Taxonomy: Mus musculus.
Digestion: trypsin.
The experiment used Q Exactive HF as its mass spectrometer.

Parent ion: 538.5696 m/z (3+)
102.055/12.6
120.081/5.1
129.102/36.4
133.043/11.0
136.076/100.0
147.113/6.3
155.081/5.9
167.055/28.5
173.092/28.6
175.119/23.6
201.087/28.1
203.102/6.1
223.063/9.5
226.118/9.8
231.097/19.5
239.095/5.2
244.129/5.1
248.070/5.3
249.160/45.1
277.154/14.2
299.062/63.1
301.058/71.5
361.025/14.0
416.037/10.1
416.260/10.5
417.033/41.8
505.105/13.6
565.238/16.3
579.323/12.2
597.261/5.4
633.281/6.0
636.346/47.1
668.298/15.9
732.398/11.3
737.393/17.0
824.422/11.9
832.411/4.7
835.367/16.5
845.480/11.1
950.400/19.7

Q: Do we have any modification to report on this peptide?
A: Yes. To report: carbamidomethylation on C4.

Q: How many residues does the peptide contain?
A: Residue count: 15.

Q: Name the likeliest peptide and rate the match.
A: AESC(+57.02)GNGNSTGYQIR [confident, 99%]

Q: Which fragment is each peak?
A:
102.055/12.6 immonium E
120.081/5.1 n/a
129.102/36.4 n/a
133.043/11.0 immonium C(cam)
136.076/100.0 immonium Y
147.113/6.3 n/a
155.081/5.9 n/a
167.055/28.5 n/a
173.092/28.6 a2
175.119/23.6 y1
201.087/28.1 b2
203.102/6.1 n/a
223.063/9.5 n/a
226.118/9.8 n/a
231.097/19.5 n/a
239.095/5.2 n/a
244.129/5.1 n/a
248.070/5.3 n/a
249.160/45.1 n/a
277.154/14.2 n/a
299.062/63.1 n/a
301.058/71.5 n/a
361.025/14.0 n/a
416.037/10.1 n/a
416.260/10.5 y3
417.033/41.8 n/a
505.105/13.6 n/a
565.238/16.3 n/a
579.323/12.2 y4
597.261/5.4 n/a
633.281/6.0 n/a
636.346/47.1 y5
668.298/15.9 n/a
732.398/11.3 n/a
737.393/17.0 y6
824.422/11.9 y7
832.411/4.7 n/a
835.367/16.5 n/a
845.480/11.1 n/a
950.400/19.7 n/a

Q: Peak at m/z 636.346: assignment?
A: m/z 636.346 is identified as y5, representing the last 5 residues (GYQIR), charge 1+.